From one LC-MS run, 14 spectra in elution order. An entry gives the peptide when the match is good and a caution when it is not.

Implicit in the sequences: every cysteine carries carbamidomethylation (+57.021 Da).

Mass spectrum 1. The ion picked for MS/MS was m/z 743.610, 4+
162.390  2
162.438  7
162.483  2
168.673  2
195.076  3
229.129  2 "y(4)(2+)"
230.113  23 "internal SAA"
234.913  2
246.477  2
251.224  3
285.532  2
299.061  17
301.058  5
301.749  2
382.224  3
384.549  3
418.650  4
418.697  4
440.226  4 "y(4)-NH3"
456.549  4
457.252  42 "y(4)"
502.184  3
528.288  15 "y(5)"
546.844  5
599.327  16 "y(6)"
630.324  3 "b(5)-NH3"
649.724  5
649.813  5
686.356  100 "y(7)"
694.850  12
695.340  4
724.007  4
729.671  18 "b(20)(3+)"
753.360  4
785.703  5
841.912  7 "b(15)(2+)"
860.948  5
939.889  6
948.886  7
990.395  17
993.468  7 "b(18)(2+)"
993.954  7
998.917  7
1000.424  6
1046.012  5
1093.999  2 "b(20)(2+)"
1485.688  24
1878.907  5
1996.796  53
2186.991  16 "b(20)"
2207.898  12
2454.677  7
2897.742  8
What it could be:
1) KYQNLPAGHRPGS(ph)PVSTDSNVSAAPGQR, probability 80%
2) KY(ph)QNLPAGHRPGSPVSTDSNVSAAPGQR, probability 5%
Same sequence; the site is what is uncertain.

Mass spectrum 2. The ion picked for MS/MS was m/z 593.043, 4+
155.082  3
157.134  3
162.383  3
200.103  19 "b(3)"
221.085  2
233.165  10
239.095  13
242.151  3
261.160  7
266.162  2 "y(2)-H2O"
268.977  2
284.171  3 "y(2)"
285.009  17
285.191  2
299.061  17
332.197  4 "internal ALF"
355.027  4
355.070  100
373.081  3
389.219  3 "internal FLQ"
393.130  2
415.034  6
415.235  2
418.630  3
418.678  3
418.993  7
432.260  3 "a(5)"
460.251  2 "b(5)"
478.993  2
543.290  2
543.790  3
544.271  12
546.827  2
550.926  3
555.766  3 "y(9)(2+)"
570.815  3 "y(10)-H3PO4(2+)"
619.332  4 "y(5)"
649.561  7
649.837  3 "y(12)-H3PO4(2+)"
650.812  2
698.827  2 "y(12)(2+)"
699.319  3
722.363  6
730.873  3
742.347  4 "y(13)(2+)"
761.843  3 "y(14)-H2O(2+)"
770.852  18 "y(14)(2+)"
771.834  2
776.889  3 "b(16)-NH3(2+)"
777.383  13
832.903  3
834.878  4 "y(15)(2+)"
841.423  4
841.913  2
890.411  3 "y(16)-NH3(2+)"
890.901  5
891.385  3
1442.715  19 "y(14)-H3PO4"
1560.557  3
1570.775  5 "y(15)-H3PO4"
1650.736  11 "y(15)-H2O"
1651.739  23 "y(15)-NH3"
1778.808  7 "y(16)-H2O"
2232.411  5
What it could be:
1) GAALFLQQGSSAQGPRT(ph)PTHHK, probability 85%
2) other, probability 15%

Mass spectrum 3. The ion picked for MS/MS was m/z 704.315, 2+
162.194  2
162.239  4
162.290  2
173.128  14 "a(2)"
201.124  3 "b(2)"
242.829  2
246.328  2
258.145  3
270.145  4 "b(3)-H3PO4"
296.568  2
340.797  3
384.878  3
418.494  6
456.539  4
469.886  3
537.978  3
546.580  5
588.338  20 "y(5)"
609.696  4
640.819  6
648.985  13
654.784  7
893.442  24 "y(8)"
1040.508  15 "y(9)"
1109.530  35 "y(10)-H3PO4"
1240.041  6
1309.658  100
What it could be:
1) TVS(ph)FSSMPSEKK, probability 85%
2) other, probability 15%

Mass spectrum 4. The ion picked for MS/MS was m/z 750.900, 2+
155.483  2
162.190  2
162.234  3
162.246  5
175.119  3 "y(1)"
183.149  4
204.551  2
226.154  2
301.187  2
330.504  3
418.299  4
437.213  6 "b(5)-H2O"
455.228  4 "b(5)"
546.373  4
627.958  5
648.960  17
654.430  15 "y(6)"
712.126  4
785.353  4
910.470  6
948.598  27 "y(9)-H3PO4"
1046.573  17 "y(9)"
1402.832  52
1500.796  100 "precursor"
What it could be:
1) GPQTAPKS(ph)PVGLLR, probability 60%
2) other, probability 40%

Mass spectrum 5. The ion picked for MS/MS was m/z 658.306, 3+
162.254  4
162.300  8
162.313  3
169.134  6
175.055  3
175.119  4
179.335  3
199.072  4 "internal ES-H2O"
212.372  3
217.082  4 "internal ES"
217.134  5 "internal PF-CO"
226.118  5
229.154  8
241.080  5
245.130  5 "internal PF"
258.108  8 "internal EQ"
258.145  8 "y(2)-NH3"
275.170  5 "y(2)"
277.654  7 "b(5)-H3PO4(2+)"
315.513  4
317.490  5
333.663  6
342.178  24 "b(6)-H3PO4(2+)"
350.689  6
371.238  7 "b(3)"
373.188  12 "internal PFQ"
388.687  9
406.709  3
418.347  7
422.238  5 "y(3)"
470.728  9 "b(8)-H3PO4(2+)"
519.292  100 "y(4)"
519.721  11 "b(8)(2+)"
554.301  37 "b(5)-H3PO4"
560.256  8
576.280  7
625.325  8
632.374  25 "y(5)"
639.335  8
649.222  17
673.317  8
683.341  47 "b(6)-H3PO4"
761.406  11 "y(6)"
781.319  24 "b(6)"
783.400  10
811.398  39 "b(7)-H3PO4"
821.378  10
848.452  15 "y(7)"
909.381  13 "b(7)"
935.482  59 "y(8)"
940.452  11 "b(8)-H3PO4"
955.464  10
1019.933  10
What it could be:
1) RTIS(ph)NEQESSELPFQK, probability 95%

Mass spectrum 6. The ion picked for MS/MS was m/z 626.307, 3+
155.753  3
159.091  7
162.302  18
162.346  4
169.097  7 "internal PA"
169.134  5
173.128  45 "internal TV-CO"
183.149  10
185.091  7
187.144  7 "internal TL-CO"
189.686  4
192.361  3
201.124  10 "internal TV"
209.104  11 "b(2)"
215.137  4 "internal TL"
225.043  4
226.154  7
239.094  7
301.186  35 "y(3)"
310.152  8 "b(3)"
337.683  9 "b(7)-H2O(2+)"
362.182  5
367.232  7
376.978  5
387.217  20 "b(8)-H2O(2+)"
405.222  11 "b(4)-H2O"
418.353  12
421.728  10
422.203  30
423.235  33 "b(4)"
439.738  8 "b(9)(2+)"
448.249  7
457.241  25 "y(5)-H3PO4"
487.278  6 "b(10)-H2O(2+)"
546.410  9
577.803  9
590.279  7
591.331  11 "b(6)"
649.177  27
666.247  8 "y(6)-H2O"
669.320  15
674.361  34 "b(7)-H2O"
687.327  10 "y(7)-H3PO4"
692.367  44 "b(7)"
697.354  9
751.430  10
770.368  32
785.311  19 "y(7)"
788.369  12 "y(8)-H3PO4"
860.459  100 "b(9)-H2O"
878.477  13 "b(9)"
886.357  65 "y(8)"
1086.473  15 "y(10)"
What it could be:
1) AHTLPATVSLTTESS(ph)PGK, probability 90%
2) AHTLPATVSLTTES(ph)SPGK, probability 10%
Same sequence; the site is what is uncertain.

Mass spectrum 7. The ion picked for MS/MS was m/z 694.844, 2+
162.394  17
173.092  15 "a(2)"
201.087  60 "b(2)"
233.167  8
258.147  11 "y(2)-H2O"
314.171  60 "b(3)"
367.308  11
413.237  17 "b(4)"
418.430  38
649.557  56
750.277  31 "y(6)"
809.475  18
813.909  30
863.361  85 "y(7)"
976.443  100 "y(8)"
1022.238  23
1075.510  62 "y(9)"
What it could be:
1) AEIVLIDEDDEK, probability 90%

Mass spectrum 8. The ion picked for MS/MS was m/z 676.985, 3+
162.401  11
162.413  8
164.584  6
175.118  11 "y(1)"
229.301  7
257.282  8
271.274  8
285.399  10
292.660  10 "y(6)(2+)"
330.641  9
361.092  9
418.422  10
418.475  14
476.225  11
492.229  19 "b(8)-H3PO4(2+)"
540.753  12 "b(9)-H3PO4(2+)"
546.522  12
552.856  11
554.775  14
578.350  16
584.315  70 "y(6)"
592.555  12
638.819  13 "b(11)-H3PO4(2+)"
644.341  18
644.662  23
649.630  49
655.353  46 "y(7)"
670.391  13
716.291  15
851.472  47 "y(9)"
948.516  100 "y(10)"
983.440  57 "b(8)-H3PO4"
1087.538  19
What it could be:
1) (pyro)-QEPHRPWS(ph)PPVAPTGPGR, probability 90%

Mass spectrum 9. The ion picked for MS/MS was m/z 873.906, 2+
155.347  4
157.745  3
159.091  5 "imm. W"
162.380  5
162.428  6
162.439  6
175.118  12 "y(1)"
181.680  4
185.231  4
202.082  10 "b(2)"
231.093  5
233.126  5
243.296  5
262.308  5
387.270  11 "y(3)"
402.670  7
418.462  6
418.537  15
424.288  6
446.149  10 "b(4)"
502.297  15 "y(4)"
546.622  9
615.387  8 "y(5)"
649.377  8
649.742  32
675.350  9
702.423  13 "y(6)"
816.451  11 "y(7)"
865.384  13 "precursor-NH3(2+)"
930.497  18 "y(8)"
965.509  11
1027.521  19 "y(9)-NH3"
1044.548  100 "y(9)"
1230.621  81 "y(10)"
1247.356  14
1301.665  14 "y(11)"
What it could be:
1) SNEDAWNNNSIDLVR, probability 99%

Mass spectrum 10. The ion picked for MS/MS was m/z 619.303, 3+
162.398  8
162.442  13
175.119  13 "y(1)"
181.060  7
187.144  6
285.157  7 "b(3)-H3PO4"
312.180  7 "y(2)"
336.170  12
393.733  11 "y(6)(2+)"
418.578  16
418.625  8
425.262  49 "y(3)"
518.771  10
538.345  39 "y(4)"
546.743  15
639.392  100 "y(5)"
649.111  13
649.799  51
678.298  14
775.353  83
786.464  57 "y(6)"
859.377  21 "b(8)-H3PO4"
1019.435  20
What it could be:
1) S(ph)KSQTTEDLFTIIHR, probability 50%
2) SKS(ph)QTTEDLFTIIHR, probability 35%
3) SKSQTT(ph)EDLFTIIHR, probability 5%
4) SKSQT(ph)TEDLFTIIHR, probability 5%
Same sequence; the site is what is uncertain.

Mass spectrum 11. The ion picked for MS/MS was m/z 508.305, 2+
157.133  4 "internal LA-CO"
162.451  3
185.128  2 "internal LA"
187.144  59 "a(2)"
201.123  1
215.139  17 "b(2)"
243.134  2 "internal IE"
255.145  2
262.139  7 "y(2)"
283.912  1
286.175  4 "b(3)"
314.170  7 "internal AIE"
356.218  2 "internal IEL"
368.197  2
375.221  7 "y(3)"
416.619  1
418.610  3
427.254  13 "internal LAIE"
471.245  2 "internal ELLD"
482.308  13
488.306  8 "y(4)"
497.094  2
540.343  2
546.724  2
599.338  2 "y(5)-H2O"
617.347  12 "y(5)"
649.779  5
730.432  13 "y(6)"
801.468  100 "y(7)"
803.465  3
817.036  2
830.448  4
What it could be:
1) TLAIELLDK, probability 99%

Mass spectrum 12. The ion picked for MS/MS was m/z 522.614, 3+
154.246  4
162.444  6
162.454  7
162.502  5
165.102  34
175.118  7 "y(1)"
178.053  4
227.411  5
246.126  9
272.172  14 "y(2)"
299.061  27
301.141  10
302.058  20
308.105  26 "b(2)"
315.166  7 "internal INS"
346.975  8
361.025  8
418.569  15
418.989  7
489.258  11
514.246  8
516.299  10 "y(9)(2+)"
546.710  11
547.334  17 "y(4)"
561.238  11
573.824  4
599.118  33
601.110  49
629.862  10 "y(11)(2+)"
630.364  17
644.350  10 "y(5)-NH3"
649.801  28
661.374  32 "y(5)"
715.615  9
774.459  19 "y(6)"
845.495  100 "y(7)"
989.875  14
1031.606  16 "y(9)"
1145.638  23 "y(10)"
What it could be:
1) FCINSVALNFKPR, probability 99%

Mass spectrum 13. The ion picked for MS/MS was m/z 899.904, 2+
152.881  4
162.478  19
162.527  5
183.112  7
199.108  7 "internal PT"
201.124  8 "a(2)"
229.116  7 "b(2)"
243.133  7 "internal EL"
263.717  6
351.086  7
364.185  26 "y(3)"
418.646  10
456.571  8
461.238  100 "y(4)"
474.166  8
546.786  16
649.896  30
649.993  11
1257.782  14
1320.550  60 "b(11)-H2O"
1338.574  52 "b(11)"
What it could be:
1) EVELEDLHEDEPPTF, probability 60%
2) other, probability 40%

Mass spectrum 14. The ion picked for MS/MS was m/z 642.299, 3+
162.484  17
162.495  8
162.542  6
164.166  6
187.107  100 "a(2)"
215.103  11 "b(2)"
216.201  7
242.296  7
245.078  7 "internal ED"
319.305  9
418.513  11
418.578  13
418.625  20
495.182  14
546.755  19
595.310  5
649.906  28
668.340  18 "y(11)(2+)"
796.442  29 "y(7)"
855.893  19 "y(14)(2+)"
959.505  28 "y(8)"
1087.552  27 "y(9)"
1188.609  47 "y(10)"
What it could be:
1) DVEDMFTQYGHIINSR, probability 90%

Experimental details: The biological source of the sample is Carassius carassius. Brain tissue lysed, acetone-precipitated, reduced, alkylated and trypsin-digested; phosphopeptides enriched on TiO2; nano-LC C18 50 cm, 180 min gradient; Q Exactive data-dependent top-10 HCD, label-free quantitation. The sample: material: brain; extract: phosphopeptides (TiO2 enrichment). Protease: trypsin. The mass spectrometer used for acquisition was Q Exactive.